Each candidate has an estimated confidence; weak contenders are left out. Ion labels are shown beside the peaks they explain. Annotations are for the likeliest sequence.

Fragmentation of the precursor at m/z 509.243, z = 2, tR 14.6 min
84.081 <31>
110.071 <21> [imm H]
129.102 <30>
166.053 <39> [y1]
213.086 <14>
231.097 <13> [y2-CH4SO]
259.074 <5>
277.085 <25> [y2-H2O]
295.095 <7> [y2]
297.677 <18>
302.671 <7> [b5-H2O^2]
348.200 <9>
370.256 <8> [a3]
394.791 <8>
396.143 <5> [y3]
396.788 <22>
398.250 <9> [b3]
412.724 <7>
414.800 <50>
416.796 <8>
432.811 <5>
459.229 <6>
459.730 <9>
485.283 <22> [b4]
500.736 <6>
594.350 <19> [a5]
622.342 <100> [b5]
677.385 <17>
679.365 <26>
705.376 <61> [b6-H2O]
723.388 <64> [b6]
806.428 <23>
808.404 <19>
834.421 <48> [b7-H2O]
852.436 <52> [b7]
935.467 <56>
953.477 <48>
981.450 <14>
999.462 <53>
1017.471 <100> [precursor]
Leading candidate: RQISHTEM[Oxidation]
Confidence in the match: 99%
Other possibilities: none in contention
Monoisotopic mass: 1016.4709 Da
Bond coverage: 5 of 7
Protein: DNA damage-binding protein 1 (DDB1, Q16531)
Protein's organism: Homo sapiens
Neutral mass: 1016.471 Da
Order not shown by the fragments: R1-I3

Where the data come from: Taxonomy: Homo sapiens. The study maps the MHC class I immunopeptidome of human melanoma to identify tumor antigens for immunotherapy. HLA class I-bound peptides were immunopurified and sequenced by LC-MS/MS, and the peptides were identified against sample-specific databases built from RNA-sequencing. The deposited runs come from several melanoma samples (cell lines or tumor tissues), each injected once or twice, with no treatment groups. Conditions of this sample: extract: MHC class I immunoprecipitated peptides. The peptides were analyzed without enzymatic digestion. Recorded on orbitrap.